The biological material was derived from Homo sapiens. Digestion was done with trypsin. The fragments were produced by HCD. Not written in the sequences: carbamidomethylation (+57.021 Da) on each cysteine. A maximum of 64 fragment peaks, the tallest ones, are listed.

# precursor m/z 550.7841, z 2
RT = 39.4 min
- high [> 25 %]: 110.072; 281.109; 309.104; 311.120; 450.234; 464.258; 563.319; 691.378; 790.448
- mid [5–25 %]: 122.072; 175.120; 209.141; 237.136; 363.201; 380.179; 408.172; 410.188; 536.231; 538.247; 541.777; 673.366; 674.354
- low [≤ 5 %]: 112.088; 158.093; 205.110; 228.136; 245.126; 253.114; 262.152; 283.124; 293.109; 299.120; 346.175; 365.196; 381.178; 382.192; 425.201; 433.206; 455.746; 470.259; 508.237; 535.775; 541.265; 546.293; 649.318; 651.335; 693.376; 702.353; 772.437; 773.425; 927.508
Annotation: 175.12 (y1); 262.15 (y2); 363.20 (y3); 450.23 (y4); 563.32 (y5); 691.38 (y6); 790.45 (y7); 927.51 (y8); 464.26 (y8++); 311.12 (b2); 410.19 (b3); 538.25 (b4); 651.34 (b5); 158.09 (y1-NH3); 245.13 (y2-NH3); 346.18 (y3-NH3); 433.21 (y4-NH3); 546.29 (y5-NH3); 673.37 (y6-H2O); 674.35 (y6-NH3); 772.44 (y7-H2O); 773.43 (y7-NH3); 455.75 (y8-NH3++); 293.11 (b2-H2O); 283.12 (a2); 382.19 (a3); 541.78 (p-H2O++); 209.14 (int(HV-CO)); 228.14 (int(VQ)); 237.14 (int(HV)); 365.20 (int(HVQ)); 110.07 (imm H); 112.09 (imm R-NH3)
Leading candidate: (ac)-MHVQLSTSR, probability 0.99
Backbone bonds with an ion: 8 of 8 | Order not fixed by the main ion series: none